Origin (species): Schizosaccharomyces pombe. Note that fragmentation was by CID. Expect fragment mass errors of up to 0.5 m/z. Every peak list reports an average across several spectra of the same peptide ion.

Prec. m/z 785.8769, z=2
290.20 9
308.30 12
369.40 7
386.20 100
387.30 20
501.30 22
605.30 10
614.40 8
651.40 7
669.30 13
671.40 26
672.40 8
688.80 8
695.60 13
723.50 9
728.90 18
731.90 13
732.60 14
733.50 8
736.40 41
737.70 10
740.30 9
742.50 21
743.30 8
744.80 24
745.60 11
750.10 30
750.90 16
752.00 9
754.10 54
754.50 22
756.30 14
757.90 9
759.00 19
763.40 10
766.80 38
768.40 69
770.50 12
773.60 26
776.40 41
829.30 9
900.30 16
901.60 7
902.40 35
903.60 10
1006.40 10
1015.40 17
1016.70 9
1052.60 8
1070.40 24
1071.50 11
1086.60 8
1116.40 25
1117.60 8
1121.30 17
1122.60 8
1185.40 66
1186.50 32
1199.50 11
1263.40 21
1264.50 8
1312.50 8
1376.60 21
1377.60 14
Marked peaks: y3 = 386.20, y4 = 501.30, y5 = 614.40, y6 = 671.40, y7 = 742.50, y8 = 902.40, y9 = 1015.40, y10 = 1116.40, y11 = 1263.40, y12 = 1376.60, y12²⁺ = 688.80, b3 = 308.30, b6 = 669.30, b7 = 829.30, b8 = 900.30, b10 = 1070.40, b11 = 1185.40, b3-H2O = 290.20, b6-H2O = 651.40, prec-H2O²⁺ = 776.40, y3 M+1 = 387.30, y6 M+1 = 672.40, y8 M+1 = 903.60, b10 M+1 = 1071.50, y10 M+1 = 1117.60, b11 M+1 = 1186.50, y12 M+1 = 1377.60
Suggested sequence: GHLM(ox)TLC(cam)AGLDPNR (confident)
PTMs: oxidation on M4 and carbamidomethylation on C7 | Monoisotopic mass: 1569.7392 Da | Explained intensity: 49% | Species: Schizosaccharomyces pombe | Residues the ladder does not order: G1-H2, P12-R14